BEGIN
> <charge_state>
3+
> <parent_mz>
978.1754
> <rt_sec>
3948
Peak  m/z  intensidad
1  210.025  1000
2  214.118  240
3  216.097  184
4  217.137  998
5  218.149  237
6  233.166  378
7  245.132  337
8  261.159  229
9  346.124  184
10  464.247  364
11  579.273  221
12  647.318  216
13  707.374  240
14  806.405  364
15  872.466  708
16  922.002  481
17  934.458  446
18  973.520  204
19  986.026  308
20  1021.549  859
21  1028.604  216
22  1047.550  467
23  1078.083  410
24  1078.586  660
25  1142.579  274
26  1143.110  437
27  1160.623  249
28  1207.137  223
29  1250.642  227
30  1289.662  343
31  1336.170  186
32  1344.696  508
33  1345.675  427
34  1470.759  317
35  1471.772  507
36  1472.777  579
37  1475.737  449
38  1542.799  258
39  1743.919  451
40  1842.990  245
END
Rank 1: MISTSEEIAQVGTISANGDREIGELIAK
Reliability: 0.90
Could also be: none
PTMs: none | Precursor error: +6.3 ppm | Explained intensity: 50% | Cleavages seen: 11 of 27
Peak identities:
ion	m/z
a2+	217.14
y2+	218.15
b2+	245.13
internal SEE	346.12
y17++	872.47
y18++	922.00
y19++	986.03
y20++	1021.55
y9+	1028.60
y21++	1078.08
y21++ isotope	1078.59
y23++	1207.14
y24++	1250.64
y26-NH3++	1336.17
y26++	1344.70
y14+	1472.78
y17+	1743.92
y18+	1842.99

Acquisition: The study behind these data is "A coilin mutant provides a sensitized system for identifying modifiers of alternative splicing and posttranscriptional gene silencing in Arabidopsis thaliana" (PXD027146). Organism(s): Arabidopsis thaliana. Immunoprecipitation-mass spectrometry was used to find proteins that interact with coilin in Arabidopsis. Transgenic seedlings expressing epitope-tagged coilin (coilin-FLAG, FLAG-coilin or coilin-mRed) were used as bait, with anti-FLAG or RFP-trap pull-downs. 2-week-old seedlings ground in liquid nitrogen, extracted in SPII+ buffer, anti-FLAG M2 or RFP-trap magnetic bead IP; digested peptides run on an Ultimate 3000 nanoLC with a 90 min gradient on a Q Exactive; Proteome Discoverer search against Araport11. Recorded for this sample: strain: Col-0; material: seedlings; time: 2 weeks old. For digestion, trypsin was used. The mass spectrometer used was Q Exactive, with HCD as the fragmentation method.